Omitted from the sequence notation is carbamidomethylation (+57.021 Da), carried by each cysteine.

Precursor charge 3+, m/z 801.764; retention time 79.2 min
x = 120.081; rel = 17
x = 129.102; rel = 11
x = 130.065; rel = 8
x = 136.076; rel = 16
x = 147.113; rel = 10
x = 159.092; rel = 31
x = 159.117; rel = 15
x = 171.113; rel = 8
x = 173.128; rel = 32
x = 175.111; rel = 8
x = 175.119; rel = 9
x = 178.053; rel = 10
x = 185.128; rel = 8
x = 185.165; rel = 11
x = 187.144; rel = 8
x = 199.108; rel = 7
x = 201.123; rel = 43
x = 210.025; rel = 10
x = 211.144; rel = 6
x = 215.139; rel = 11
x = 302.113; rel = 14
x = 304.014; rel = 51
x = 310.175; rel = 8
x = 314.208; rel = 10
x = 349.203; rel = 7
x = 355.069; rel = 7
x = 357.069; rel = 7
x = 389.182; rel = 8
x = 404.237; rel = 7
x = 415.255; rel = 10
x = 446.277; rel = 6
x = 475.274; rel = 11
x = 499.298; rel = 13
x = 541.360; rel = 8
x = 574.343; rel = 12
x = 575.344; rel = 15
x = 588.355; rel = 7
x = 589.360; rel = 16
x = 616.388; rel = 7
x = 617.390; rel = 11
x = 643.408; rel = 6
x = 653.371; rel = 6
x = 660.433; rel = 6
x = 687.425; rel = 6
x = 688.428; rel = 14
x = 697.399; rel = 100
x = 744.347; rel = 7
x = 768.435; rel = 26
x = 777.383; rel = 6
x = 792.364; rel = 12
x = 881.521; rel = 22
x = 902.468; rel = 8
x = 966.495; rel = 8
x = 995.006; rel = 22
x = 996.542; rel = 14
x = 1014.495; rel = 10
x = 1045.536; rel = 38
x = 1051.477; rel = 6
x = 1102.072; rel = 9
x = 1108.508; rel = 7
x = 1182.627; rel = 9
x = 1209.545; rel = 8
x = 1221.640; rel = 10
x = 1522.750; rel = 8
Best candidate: unidentified
Neutral mass: 2402.270 Da

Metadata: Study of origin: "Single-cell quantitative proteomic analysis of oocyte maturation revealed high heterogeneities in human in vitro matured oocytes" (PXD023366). The origin of the sample is Homo sapiens. Proteins were digested with trypsin. Fragmentation was carried out by HCD, with Q Exactive HF as the instrument.